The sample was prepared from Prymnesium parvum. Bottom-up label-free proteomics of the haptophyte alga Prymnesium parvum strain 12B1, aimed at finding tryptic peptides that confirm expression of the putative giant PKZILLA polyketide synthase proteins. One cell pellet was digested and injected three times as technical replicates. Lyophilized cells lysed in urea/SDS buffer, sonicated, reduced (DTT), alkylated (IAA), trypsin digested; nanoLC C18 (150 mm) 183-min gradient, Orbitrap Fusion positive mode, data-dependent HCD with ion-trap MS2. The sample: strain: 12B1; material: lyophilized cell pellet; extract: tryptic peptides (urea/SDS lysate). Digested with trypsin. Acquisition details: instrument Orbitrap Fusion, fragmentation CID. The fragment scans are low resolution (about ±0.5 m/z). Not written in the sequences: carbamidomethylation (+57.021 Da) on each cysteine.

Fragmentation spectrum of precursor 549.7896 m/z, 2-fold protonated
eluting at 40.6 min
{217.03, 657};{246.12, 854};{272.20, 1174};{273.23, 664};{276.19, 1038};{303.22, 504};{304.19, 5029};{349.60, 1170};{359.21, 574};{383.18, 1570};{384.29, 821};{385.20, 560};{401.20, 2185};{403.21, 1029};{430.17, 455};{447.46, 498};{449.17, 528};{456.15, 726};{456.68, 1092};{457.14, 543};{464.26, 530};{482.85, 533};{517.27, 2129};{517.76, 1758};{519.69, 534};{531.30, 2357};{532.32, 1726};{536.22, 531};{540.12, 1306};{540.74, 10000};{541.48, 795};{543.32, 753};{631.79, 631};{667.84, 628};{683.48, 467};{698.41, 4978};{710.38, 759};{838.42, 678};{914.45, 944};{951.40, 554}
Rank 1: LASEPPLSER
Confidence in the match: strong, 90%
Chemical formula: C47H79N13O17; Error: -6.4 ppm; Matched intensity: 50%; Bonds covered: 4 of 9; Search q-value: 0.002; Source protein: Zinc transporter ZIP11 (AB1Y20_010267, A0AB34K3W9); Precursor neutral mass: 1097.565 Da; Residues whose order the peaks leave open: L1-A2, P5-S8, E9-R10
Peaks accounted for: y2+ (304.19), y6+ (698.41), y6++ (349.60), y8+ (914.45), b3+ (272.20), b4+ (401.20), b4-H2O+ (383.18), precursor-H2O++ (540.74)